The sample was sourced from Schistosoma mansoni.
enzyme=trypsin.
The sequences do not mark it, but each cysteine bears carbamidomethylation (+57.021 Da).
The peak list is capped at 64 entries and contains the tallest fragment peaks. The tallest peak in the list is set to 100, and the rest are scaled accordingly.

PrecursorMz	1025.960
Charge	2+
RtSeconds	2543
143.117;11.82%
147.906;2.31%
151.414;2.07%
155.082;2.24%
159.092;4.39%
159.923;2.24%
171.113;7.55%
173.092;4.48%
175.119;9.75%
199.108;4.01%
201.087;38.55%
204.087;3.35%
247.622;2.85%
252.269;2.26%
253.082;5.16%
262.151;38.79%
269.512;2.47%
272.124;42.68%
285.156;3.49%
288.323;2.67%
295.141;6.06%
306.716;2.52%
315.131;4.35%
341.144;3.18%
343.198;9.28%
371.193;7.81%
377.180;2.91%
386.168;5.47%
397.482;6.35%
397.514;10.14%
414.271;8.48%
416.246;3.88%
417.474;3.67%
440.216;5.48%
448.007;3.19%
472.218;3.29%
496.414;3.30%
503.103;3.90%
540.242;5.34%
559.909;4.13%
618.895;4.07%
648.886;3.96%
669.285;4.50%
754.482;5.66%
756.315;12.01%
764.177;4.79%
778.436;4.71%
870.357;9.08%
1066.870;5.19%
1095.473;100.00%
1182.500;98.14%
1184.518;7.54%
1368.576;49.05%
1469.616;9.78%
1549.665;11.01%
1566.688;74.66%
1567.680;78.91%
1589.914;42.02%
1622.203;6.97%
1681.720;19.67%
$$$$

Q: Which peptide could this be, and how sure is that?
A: AEAVNPTWSPQNSEYDSR
Estimated confidence: 99%

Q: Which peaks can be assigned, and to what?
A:
175.119 y1
262.151 y2
377.180 y3
540.242 y4
669.285 y5
756.315 y6
870.357 y7
1095.473 y9
1182.500 y10
1368.576 y11
1469.616 y12
1566.688 y13
201.087 b2
272.124 b3
371.193 b4
1549.665 y13-NH3
173.092 a2
343.198 a4
143.117 int(AV-CO)
171.113 int(AV)
199.108 int(PT)
285.156 int(AVN)
472.218 int(PTWS)
159.092 Imm-W
1567.680 y13+i